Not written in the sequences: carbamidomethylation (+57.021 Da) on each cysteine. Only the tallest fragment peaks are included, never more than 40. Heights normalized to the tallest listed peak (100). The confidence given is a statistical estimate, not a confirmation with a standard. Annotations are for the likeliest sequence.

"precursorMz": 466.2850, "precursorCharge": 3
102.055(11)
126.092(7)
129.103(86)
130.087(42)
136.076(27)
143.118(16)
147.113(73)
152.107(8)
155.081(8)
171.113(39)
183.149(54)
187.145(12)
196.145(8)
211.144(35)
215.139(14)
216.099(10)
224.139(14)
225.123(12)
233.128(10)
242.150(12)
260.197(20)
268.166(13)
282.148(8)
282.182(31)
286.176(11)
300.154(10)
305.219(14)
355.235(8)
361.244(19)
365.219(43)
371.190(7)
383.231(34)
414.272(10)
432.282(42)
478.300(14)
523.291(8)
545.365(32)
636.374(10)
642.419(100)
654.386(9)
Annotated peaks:
- imm. E, 102.055
- y1-H2O, 129.103
- y1-NH3, 130.087
- LG-CO internal, 143.118
- y1, 147.113
- LG internal, 171.113
- PL-CO internal, 183.149
- LT-CO internal, 187.145
- PL internal, 211.144
- LT internal, 215.139
- b2-H2O, 224.139
- b2-NH3, 225.123
- b2, 242.150
- y2, 260.197
- LAT-H2O internal, 268.166
- PLA internal, 282.182
- LAT internal, 286.176
- ELG internal, 300.154
- y3, 361.244
- b3, 371.190
- TPLA internal, 383.231
- y4-H2O, 414.272
- y4, 432.282
- b5-H2O, 523.291
- y5, 545.365
- b6-H2O, 636.374
- y6, 642.419
- b6, 654.386
Match: [Acetyl]-AKELGLTPLATIK, probability 0.80; else AK[Acetyl]ELGLTPLATIK, probability 0.10
Precursor neutral mass: 1395.833 Da

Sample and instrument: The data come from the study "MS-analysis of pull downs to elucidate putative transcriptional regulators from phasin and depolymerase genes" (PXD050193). Organism(s): Cupriavidus necator H16. Sample details: strain: Re2058/pCB113 (derived from H16); material: promoter pull-down eluate from crude protein extract; medium: mineral salts medium with canola oil and urea; treatment: promoter DNA pull-down. Digest: trypsin. Tandem mass spectra were obtained on Q Exactive HF. Fragments with a clear isotope pattern were recalculated as singly charged ions.